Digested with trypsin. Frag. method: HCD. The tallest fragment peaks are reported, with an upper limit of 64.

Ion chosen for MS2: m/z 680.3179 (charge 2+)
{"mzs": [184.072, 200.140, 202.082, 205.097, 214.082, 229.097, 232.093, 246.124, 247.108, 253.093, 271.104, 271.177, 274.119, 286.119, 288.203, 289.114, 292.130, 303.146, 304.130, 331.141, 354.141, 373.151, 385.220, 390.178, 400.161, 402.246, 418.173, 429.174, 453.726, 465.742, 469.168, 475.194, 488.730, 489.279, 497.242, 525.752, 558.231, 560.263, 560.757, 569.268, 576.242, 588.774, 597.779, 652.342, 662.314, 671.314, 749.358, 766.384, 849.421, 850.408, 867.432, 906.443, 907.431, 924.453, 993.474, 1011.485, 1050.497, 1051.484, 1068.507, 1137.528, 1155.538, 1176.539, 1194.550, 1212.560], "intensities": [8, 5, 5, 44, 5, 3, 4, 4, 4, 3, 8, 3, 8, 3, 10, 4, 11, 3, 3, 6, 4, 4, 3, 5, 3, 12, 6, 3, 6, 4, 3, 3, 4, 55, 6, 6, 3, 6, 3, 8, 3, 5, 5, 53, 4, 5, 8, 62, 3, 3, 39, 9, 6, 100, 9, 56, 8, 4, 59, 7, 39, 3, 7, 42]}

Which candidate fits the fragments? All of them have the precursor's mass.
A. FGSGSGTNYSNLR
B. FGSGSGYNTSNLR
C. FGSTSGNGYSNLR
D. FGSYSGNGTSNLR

Candidate A: FGSGSGTNYSNLR.

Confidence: almost certain, 99%
Matched peaks: internal SN-H2O = 184.072, internal SN = 202.082, b2 = 205.097, internal SGS-H2O = 214.082, internal SGS = 232.093, y2-NH3 = 271.177, b3-H2O = 274.119, y2 = 288.203, internal GSGS = 289.114, b3 = 292.130, b4-H2O = 331.141, y3-NH3 = 385.220, y3 = 402.246, b5-H2O = 418.173, y8-H2O²⁺ = 453.726, b6-H2O = 475.194, y4 = 489.279, y9-H2O²⁺ = 497.242, y10-H2O²⁺ = 525.752, y11-H2O²⁺ = 569.268, b7-H2O = 576.242, y12-H2O²⁺ = 597.779, y5 = 652.342, p-H2O²⁺ = 671.314, y6-NH3 = 749.358, y6 = 766.384, y7-H2O = 849.421, y7-NH3 = 850.408, y7 = 867.432, y8-H2O = 906.443, y8-NH3 = 907.431, y8 = 924.453, y9-H2O = 993.474, y9 = 1011.485, y10-H2O = 1050.497, y10-NH3 = 1051.484, y10 = 1068.507, y11-H2O = 1137.528, y11 = 1155.538, y12-H2O = 1194.550, y12 = 1212.560